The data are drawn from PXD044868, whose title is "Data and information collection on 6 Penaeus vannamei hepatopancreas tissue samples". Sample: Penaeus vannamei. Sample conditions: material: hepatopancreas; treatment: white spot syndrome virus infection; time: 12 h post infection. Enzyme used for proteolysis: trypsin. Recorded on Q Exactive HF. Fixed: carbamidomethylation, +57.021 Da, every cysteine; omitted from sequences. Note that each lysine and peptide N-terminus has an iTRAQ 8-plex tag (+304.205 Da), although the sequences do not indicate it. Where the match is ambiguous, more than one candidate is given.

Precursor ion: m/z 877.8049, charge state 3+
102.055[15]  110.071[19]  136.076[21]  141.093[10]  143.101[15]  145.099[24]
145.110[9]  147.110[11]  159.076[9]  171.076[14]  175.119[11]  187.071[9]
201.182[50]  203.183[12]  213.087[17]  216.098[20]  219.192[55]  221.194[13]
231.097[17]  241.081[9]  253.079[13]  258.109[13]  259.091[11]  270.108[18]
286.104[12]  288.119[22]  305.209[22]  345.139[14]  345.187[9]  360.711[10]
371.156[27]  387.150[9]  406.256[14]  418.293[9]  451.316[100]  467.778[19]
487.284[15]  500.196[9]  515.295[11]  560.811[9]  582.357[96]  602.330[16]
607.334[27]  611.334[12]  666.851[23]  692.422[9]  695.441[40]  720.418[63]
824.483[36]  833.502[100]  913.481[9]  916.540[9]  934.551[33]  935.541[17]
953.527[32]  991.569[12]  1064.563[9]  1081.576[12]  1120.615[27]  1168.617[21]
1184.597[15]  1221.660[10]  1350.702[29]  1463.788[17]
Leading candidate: TSNLITGETELSQEEIMK
Reliability: 99%
Mods: only the fixed ones; Bonds covered: 16 of 17; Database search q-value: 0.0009; From protein: Putative cleft lip and palate transmembrane protein 1-like (C7M84_004610, A0A3R7PMI9); Neutral mass: 2630.393 Da; Order not fixed by the main ion series: S2-N3
Peak identities:
- y1, 451.32
- y2, 582.36
- y3, 695.44
- y4, 824.48
- y5, 953.53
- y6, 1081.58
- y7, 1168.62
- b1, 406.26
- b3, 607.33
- b4, 720.42
- b5, 833.50
- b6, 934.55
- b7, 991.57
- b8, 1120.62
- b9, 1221.66
- b10, 1350.70
- b11, 1463.79
- y6-NH3, 1064.56
- b6-H2O, 916.54
- a4, 692.42
- internal TG, 159.08
- internal GE, 187.07
- internal ET-H2O, 213.09
- internal SQ, 216.10
- internal ET, 231.10
- internal EE-H2O, 241.08
- internal QE, 258.11
- internal EE, 259.09
- internal TGE-H2O, 270.11
- internal TGE, 288.12
- internal SQE, 345.14
- internal QEE, 387.15
- immonium E, 102.06